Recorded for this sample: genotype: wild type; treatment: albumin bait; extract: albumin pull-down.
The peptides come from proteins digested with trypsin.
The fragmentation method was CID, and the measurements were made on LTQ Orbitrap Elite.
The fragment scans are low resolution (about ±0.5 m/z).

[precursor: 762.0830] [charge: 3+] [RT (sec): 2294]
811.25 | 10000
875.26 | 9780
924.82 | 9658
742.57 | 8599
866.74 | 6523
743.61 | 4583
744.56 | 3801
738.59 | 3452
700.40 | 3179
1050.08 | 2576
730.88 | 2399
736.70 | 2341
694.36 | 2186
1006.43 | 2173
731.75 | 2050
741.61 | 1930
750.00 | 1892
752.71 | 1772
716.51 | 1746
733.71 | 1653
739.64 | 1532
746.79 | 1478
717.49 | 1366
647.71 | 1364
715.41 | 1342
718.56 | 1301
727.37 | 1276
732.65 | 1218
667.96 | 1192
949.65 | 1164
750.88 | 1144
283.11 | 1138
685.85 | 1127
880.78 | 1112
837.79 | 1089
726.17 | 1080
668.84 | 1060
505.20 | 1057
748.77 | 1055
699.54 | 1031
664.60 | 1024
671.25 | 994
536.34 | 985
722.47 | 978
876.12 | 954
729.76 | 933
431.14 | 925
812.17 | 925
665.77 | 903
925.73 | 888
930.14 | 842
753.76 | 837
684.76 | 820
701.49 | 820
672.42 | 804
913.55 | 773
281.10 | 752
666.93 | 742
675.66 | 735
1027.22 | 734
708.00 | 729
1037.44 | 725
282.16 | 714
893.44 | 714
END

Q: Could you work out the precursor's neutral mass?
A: The expression (m/z − 1.00728) × 3 evaluates to 2283.227 Da.

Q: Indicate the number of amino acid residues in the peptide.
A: The peptide has 21 residues.

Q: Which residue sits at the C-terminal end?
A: Lysine (K)

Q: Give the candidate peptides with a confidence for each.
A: ADSYVQPFEIGKPIVSHVVAK
Estimated probability: 99%

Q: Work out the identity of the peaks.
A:
- 536.34: b5 or y5-NH3
- 671.25: y18+++
- 700.40: y19+++
- 738.59: y20+++
- 811.25: y15++
- 866.74: b16++
- 875.26: y16++
- 924.82: y17++
- 949.65: y9
- 1006.43: y18++
- 1037.44: b9
- 1050.08: y19++

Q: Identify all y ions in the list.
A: y9, y15, y16, y17, y18, y19 and y20.